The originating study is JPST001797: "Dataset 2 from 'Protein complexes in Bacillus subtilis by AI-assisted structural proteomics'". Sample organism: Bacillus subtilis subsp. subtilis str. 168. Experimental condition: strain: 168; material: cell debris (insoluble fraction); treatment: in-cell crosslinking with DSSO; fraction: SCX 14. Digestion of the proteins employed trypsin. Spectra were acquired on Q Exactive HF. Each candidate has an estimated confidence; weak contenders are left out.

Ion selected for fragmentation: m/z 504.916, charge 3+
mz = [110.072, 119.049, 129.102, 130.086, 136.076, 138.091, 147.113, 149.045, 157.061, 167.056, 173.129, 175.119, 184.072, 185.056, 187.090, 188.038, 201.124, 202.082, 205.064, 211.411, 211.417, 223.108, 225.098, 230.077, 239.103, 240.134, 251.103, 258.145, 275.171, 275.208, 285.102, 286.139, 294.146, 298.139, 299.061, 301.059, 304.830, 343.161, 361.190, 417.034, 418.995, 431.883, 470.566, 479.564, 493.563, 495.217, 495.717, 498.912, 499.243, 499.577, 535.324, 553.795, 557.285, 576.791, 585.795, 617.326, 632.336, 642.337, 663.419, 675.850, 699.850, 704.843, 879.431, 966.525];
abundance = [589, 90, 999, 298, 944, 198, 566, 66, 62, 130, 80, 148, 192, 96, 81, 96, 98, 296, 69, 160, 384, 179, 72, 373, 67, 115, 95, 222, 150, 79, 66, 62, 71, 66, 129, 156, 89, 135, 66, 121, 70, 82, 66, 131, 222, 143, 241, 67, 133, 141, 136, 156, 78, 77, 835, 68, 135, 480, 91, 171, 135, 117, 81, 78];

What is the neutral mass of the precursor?
Taking the proton mass 1.00728 off the m/z and then multiplying by 3 gives 1511.726 Da.

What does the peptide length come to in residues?
The peptide is 13 residues long.

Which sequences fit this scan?
NDLGM[Oxidation]TSDKPYKK
Est. probability: 99%
Not ruled out: none

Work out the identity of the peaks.
129.102 y_1-H2O | 130.086 y_1-NH3 | 136.076 imm. Y | 147.113 y_1 | 202.082 a_2 | 205.064 int(GM[Oxidation]) | 230.077 b_2 | 275.208 y_2 | 286.139 int(DLG) | 343.161 b_3 | 498.912 p-H2O(3+) | 499.243 p-NH3(3+) | 499.577 p-NH3(3+) iso1 | 535.324 y_4 | 553.795 y_10-CH4SO(2+) | 557.285 y_9(2+) | 576.791 y_10-H2O(2+) | 585.795 y_10(2+) | 642.337 y_11(2+) | 663.419 y_5 | 699.850 y_12(2+) | 966.525 y_8